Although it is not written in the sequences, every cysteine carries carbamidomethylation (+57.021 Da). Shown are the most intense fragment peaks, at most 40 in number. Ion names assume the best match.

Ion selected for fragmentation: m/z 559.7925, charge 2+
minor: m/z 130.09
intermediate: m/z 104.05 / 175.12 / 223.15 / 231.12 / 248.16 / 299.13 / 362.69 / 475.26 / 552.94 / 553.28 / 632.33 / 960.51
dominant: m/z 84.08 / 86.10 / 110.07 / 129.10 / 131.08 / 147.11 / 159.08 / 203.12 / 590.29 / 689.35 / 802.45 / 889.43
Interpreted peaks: imm(L/I) (86.10), a2 (131.08), b2 (159.08), y1 (175.12), b4-H2O (299.13), y4 (475.26), y5 (590.29), y6 (689.35), y7 (802.45), y9 (960.51)
Sequence: SAGTLVDAQTR
Confidence in the match: firm, 99%
Mods: none
Precursor mass error: -2.1 ppm
Matched intensity: 45%
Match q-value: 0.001
Taxon: Pseudomonas putida
Observed mass: 1117.570 Da
Order taken from the database: S1-A2, G3-T4, A8-T10

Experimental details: The sample was taken from Pseudomonas putida KT2440. Sample details: strain: PaW85 (KT2440 isogenic); material: whole cells; genotype: rluA deletion; medium: M9 glucose + casamino acids; time: mid-log phase. Enzymatic digestion was performed using trypsin. MS instrument: LTQ Orbitrap XL.